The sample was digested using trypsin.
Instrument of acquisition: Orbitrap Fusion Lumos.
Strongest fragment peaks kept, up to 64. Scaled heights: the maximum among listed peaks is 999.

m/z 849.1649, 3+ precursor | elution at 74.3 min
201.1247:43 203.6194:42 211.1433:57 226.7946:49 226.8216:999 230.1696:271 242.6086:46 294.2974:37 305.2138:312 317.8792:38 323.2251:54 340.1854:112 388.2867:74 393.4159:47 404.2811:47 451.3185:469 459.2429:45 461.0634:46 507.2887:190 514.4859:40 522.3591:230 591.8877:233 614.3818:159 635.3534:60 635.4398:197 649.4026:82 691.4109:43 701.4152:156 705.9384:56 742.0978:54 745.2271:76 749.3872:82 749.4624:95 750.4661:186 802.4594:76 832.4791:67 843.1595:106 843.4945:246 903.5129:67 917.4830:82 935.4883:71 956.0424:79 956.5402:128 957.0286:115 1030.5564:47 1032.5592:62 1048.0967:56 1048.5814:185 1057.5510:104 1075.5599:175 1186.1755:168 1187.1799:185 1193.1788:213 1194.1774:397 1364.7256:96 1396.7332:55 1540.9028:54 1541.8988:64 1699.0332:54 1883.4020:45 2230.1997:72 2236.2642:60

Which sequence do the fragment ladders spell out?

The precursor's neutral mass is 2544.473 Da, given m/z 849.1649 and charge 3+.

Starting from water plus a proton (19.018), the y series reads from the C-terminus:
y1 451.3185: +432.3007 = K(+304.21)
y2 522.3591: +71.0406 = A
y3 635.4398: +113.0807 = L/I
y4 750.4661: +115.0263 = D
MH+ minus the last y ion: 1795.01 = a gap that this step does not resolve

b series from the N-terminal end, starting value H+ (1.007):
b? 507.2887: +506.2814 = a gap (could be A + M, or C + V, or D + S, after taking off the terminal +304.21, in either order)
b? 635.3534: +128.0647 = Q
b? 749.3872: +114.0338 = a mass that would fit N, or G + G
b? 935.4883: +186.1011 = a gap (could be S + V, in either order)
b? 1048.5814: +113.0931 = L/I

Across the two ladders, b 1048.5814 to the complement of y 750.4661: 747.44 = a gap that this step does not resolve

Combined: <506.2814>Q<114.0338><186.1011>L<747.44>DLAK[TMTpro]. These steps give only the mass of each gap. L is written for L/I.

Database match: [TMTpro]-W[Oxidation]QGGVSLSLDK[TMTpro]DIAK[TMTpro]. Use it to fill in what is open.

506.2814: [TMTpro]-W[Oxidation], 506.281 by calculation
114.0338: GG, 114.043 by calculation
186.1011: VS, 186.100 by calculation
747.44: SLDK[TMTpro], 747.445 by calculation
The whole peptide comes to 2544.473 Da, against 2544.473 measured.

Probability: 90%
Fragment assignments: 305.2138 (intact tag), 451.3185 (y1), 507.2887 (b1), 522.3591 (y2), 591.8877 (y5^2+), 635.3534 (b2), 635.4398 (y3), 649.4026 (y6^2+), 705.9384 (y7^2+), 749.3872 (b4), 749.4624 (y8^2+), 750.4661 (y4), 843.1595 (precursor-H2O^3+), 843.4945 (precursor-NH3^3+), 917.4830 (b6-H2O), 935.4883 (b6), 956.0424 (b12^2+), 956.5402 (b12^2+ 13C), 1030.5564 (b7-H2O), 1048.0967 (b14^2+), 1048.5814 (b7)